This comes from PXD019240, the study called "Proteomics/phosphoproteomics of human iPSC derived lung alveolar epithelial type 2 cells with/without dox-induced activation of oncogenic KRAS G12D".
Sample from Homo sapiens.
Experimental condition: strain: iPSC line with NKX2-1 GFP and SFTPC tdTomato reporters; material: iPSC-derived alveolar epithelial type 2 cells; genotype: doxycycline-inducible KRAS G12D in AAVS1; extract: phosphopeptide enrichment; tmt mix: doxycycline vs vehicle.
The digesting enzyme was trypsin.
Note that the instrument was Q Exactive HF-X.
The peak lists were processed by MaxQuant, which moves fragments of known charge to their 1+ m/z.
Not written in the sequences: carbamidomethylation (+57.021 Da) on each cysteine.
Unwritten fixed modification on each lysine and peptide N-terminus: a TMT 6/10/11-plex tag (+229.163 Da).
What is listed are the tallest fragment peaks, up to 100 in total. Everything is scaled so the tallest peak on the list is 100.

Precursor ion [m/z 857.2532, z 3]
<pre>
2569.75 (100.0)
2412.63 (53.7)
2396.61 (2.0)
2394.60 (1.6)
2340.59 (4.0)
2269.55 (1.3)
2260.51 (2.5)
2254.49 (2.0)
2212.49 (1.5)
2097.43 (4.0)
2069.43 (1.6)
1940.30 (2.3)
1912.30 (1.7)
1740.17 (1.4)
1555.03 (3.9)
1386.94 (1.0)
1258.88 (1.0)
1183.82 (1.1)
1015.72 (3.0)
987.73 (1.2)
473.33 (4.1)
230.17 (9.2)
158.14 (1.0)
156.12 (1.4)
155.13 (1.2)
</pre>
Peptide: AKKPAGAAKKPK [probable]
PTMs: only the fixed ones | Elemental formula: C102[13C]24H219N23[15N]6O25 | Calculated monoisotopic mass: 2568.7384 Da | Precursor mass error: -0.3 ppm | Bond coverage: 7 of 11 | Species: Homo sapiens | Precursor neutral mass: 2568.738 Da | Residues whose order the peaks leave open: P4-A5, G6-A7, A8-K9, P11-K12
Matched peaks:
intact tag: 230.17
y2: 473.33
a3: 987.73
b3: 1015.72
b5: 1183.82
y5: 1258.88
y7: 1386.94
y9: 1555.03
b9: 1740.17
y10: 1912.30
a10: 2069.43
b10: 2097.43
y11: 2269.55
p: 2569.75